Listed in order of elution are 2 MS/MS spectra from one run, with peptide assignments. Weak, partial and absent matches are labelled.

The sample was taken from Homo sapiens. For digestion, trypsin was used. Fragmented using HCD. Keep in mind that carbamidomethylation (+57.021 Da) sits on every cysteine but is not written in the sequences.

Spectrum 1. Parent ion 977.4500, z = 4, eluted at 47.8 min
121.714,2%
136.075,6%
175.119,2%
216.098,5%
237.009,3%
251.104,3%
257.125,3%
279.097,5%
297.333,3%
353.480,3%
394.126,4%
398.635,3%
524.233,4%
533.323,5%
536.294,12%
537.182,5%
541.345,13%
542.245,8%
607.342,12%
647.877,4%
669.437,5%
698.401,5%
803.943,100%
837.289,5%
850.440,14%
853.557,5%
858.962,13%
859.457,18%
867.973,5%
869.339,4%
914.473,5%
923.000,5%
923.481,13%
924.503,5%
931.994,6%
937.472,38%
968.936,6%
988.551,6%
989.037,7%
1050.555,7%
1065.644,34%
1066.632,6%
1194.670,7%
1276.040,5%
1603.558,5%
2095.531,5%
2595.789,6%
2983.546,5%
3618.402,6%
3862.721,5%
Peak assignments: 175.12 -> y1; 541.35 -> y5; 669.44 -> y6; 853.56 -> y8; 1065.64 -> y10; 533.32 -> y10++; 1194.67 -> y11; 803.94 -> y15++; 536.29 -> y15+++; 867.97 -> y16++; 931.99 -> y17++; 988.55 -> y18++; 279.10 -> b2; 537.18 -> b4; 837.29 -> b8; 858.96 -> y16-H2O++; 859.46 -> y16-NH3++; 923.00 -> y17-H2O++; 923.48 -> y17-NH3++; 251.10 -> a2; 216.10 -> int. SQ; 257.13 -> int. QQ; 394.13 -> int. DYD; 542.25 -> int. PDTVE; 136.08 -> Y immonium
Peptide call: YDEEGGGEEDQDYDLSQLQQPDTVEPDAIKPVGIR with an M+1 precursor - 0.50 or YDEEGGGEEDQ[Deamidated]DYDLSQLQQPDTVEPDAIKPVGIR - 0.20 or YDEEGGGEEDQDYDLSQ[Deamidated]LQQPDTVEPDAIKPVGIR - 0.15 or other - 0.15
From protein: Cadherin-2 (CDH2, P19022)
Protein positions: 773-807
Protein's organism: Homo sapiens

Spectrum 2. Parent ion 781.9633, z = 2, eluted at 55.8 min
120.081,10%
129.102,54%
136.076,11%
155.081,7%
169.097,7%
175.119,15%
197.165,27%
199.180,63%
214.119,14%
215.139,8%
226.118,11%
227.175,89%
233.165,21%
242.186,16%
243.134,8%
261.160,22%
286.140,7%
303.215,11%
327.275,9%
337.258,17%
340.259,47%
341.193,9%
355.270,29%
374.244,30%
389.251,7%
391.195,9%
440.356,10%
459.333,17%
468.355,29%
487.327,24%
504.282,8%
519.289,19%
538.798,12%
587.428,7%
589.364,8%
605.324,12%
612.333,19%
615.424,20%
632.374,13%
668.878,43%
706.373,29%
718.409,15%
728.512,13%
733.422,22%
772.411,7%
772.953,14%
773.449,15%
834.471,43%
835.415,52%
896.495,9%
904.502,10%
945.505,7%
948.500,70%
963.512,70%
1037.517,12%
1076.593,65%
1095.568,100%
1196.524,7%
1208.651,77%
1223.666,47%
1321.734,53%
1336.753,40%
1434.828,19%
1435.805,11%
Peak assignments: 175.12 -> y1; 391.20 -> y3; 504.28 -> y4; 605.32 -> y5; 706.37 -> y6; 835.42 -> y7; 948.50 -> y8; 1095.57 -> y9; 1208.65 -> y10; 1321.73 -> y11; 1434.83 -> y12; 242.19 -> b2; 355.27 -> b3; 468.36 -> b4; 615.42 -> b5; 728.51 -> b6; 337.26 -> b3-H2O; 327.28 -> a3; 587.43 -> a5; 772.95 -> parent-H2O++; 773.45 -> parent-NH3++; 340.26 -> int. LIL; 374.24 -> int. ILF; 487.33 -> int. LILF; 120.08 -> F immonium
Peptide call: KLILFLETTLSER - 0.99
From protein: PI-PLC X domain-containing protein 2 (PLCXD2, Q0VAA5)
Protein positions: 242-254
Protein's organism: Homo sapiens